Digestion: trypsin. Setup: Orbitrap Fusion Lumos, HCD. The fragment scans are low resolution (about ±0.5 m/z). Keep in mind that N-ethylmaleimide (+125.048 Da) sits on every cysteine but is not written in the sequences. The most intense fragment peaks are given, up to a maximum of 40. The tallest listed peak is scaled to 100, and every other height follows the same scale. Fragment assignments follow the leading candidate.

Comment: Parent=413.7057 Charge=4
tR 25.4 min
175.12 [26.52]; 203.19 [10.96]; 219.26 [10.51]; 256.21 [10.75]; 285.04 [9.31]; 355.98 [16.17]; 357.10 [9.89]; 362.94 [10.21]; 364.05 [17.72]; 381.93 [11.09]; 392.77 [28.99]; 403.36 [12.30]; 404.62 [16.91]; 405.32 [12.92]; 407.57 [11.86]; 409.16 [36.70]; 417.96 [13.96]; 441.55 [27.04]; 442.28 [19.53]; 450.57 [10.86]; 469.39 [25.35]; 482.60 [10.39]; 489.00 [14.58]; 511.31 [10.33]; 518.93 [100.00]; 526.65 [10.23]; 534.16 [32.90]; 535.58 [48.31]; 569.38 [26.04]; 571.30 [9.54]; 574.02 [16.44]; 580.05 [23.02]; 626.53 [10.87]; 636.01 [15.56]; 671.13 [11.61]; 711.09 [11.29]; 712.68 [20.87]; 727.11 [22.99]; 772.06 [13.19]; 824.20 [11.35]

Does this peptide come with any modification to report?
None.

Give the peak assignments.
ion	m/z
y(1)	175.12
y(4)	534.16
y(5)	671.13
y(7) 2+	450.57
y(9) 2+	535.58
y(10) 2+	571.30
y(11) 2+	636.01
y(13) 3+	518.93
b(3)	381.93
b(4)	511.31
b(4) 2+	256.21
b(3)-H2O	364.05
precursor-H2O 4+	409.16

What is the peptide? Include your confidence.
PFHEAGIQTHMLDR [99%]

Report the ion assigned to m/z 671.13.
The signal at m/z 671.13 is annotated y(5): the last 5 residues (HMLDR), charge 1+.

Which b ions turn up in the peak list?
b3 and b4.

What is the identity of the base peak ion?
The m/z 518.93 peak is y(13) 3+, meaning the last 13 residues (FHEAGIQTHMLDR), charge 3+.